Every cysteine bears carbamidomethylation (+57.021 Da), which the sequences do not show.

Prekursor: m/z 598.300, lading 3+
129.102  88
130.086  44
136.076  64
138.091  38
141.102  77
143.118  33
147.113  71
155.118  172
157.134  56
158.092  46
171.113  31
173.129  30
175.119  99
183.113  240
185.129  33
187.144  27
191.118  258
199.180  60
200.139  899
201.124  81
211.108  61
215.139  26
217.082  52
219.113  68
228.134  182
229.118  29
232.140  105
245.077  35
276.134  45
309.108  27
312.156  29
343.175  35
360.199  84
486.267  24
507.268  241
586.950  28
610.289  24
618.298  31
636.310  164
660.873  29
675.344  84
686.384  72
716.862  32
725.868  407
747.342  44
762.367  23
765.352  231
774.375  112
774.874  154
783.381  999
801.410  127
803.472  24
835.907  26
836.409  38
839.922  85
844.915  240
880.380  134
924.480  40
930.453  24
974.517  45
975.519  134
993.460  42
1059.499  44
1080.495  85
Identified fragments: 158.092 [y1-17] | 173.129 [int. SL-28] | 175.119 [y1] | 183.113 [int. SL-18] | 187.144 [int. TL-28] | 200.139 [a2] | 201.124 [int. SL] | 211.108 [b2-17] | 215.139 [int. TL] | 217.082 [int. DT] | 228.134 [b2] | 229.118 [int. LD] | 232.140 [y2] | 245.077 [int. DE] | 276.134 [int. FQ] | 343.175 [y3-17] | 360.199 [y3] | 486.267 [int. DTLR] | 507.268 [y4] | 610.289 [y10-17^2] | 618.298 [y5-18] | 636.310 [y5] | 675.344 [y11^2] | 716.862 [y12-18^2] | 725.868 [y12^2] | 747.342 [y6-18] | 765.352 [y6] | 774.375 [y13-18^2] | 774.874 [y13-17^2] | 783.381 [y13^2] | 839.922 [y14^2] | 880.380 [y7] | 993.460 [y8] | 1080.495 [y9]
Putative peptide: NLDTLRSLDEEFQGR (confidence 99%)
PTMs: none; Molecular formula: C75H121N23O28; Bond coverage: 13 of 14; Organism: Aliivibrio salmonicida

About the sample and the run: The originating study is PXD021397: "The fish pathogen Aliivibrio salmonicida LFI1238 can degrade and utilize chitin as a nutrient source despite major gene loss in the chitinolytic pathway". The origin of the sample is Aliivibrio salmonicida LFI1238. Experimental condition: strain: LFI1238; medium: minimal medium with 1% beta-chitin as sole carbon source; time: mid-exponential phase. The peptides come from proteins digested with trypsin. Acquisition: HCD on Q Exactive.